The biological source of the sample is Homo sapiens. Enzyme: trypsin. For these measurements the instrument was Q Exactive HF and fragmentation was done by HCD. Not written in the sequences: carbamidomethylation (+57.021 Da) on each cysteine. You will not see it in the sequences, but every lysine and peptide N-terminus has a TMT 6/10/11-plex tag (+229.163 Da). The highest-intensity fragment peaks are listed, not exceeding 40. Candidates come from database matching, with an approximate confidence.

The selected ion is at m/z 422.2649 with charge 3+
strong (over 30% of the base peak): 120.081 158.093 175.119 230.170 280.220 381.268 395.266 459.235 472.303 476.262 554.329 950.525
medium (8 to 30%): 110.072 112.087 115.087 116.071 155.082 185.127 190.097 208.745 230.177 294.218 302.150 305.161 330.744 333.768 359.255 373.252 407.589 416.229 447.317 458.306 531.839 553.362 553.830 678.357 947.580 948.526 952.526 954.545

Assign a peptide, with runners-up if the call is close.
* KTTPGFR [98%]

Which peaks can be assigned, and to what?
m/z 112.087: imm(R-NH3)
m/z 120.081: imm(F)
m/z 155.082: int(PG)
m/z 158.093: y1-NH3
m/z 175.119: y1
m/z 230.170: cleaved tag
m/z 294.218: b1^2+
m/z 302.150: int(PGF)
m/z 305.161: y2-NH3
m/z 395.266: b3^2+
m/z 459.235: y4-NH3
m/z 472.303: b5^2+
m/z 476.262: y4
m/z 678.357: y6